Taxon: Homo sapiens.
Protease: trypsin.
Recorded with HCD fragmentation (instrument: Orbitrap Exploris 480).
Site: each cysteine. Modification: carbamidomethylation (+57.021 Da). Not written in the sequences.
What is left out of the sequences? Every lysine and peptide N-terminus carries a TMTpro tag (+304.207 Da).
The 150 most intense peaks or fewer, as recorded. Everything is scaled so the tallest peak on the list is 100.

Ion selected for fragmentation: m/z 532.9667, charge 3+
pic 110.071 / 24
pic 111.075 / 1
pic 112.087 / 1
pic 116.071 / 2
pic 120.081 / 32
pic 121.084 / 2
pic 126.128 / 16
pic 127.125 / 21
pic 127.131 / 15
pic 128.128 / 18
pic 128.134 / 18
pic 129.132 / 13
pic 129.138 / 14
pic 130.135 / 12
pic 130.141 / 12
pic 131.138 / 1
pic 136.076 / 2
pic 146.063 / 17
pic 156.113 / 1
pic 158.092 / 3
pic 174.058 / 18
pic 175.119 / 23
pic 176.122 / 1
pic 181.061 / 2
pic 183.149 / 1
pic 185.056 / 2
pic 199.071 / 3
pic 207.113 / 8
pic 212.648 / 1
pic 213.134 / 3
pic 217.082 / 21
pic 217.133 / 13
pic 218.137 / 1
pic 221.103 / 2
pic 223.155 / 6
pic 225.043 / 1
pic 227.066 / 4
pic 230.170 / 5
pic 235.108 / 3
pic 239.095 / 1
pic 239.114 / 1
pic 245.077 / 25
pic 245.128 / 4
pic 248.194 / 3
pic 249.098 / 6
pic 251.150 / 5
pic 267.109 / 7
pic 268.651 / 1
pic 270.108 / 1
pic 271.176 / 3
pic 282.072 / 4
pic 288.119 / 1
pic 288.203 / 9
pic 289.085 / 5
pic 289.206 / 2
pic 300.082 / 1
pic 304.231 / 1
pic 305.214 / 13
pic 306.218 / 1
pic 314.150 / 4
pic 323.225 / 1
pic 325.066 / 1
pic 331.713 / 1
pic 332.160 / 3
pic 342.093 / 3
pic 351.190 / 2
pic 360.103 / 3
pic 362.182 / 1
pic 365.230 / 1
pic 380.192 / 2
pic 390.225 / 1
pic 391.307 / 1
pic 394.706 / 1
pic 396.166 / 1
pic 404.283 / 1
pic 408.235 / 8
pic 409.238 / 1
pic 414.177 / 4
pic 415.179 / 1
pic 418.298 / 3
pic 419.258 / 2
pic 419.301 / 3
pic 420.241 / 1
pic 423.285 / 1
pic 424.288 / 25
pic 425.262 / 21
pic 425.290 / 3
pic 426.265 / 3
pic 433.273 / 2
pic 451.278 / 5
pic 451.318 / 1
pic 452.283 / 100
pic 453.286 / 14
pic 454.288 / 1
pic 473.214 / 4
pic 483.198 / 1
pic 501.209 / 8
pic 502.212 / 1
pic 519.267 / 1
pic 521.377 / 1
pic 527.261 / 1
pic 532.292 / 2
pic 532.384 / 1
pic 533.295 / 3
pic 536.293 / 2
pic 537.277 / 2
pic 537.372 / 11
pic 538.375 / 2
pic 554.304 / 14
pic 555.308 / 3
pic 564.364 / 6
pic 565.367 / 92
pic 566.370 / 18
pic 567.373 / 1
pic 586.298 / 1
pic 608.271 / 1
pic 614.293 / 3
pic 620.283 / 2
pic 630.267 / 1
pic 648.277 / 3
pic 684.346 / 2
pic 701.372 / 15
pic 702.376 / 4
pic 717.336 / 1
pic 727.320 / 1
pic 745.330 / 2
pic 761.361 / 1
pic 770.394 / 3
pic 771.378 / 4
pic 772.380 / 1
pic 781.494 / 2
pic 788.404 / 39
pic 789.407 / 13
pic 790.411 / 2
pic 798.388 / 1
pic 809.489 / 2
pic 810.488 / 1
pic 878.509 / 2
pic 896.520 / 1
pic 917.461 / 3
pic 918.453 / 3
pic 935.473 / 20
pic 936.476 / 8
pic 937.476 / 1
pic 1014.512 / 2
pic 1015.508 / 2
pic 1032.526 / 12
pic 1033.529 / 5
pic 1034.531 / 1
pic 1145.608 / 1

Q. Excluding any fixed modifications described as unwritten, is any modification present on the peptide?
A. The answer is no.

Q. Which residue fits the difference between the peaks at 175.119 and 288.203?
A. The observed gap, 113.084, agrees with the residue mass of leucine or isoleucine (L/I), 113.084.

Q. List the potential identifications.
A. FLPFSFEHIR
Assignment confidence: 99%

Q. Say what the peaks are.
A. 110.07 (H immonium); 111.08 (H immonium M+1); 112.09 (R-17 immonium); 120.08 (F immonium); 121.08 (F immonium M+1); 126.13 (reporter); 127.13 (reporter); 127.13 (reporter); 128.13 (reporter); 128.13 (reporter); 129.13 (reporter); 129.14 (reporter); 130.14 (reporter); 130.14 (reporter); 131.14 (reporter); 158.09 (y1-17); 175.12 (y1); 176.12 (y1 M+1); 207.11 (FS-28 internal); 213.13 (y3^2); 217.13 (PF-28 internal); 218.14 (PF-28 internal M+1); 223.16 (HI-28 internal); 235.11 (FS internal); 239.11 (EH-28 internal); 245.13 (PF internal); 249.10 (EH-18 internal); 251.15 (HI internal); 267.11 (EH internal); 268.65 (y4-18^2); 271.18 (y2-17); 288.20 (y2); 289.21 (y2 M+1); 305.21 (intact tag); 306.22 (intact tag M+1); 314.15 (PFS-18 internal); 332.16 (PFS internal); 351.19 (y5^2); 362.18 (EHI-18 internal); 380.19 (EHI internal); 394.71 (y6^2); 396.17 (FEH-18 internal); 408.24 (y3-17); 409.24 (y3-17 M+1); 414.18 (FEH internal); 415.18 (FEH internal M+1); 424.29 (a1); 425.26 (y3); 425.29 (a1 M+1); 426.27 (y3 M+1); 452.28 (b1); 453.29 (b1 M+1); 454.29 (b1 M+2); 501.21 (SFEH internal); 502.21 (SFEH internal M+1); 527.26 (FEHI internal); 536.29 (y4-18); 537.28 (y4-17); 537.37 (a2); 538.38 (a2 M+1); 554.30 (y4); 555.31 (y4 M+1); 565.37 (b2); 566.37 (b2 M+1); 567.37 (b2 M+2); 608.27 (PFSFE internal); 684.35 (y5-17); 701.37 (y5); 702.38 (y5 M+1); 745.33 (PFSFEH internal); 770.39 (y6-18); 771.38 (y6-17); 772.38 (y6-17 M+1); 781.49 (a4); 788.40 (y6); 789.41 (y6 M+1); 790.41 (y6 M+2); 809.49 (b4); 810.49 (b4 M+1); 878.51 (b5-18); 896.52 (b5); 917.46 (y7-18); 918.45 (y7-17); 935.47 (y7); 936.48 (y7 M+1); 937.48 (y7 M+2); 1014.51 (y8-18); 1015.51 (y8-17); 1032.53 (y8); 1033.53 (y8 M+1); 1034.53 (y8 M+2); 1145.61 (y9)

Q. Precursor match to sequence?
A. Theory gives m/z 532.9668; the error is then -0.1 ppm.

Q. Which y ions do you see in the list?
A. y1, y2, y3, y4, y5, y6, y7, y8 and y9.

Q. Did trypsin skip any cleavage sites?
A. None present.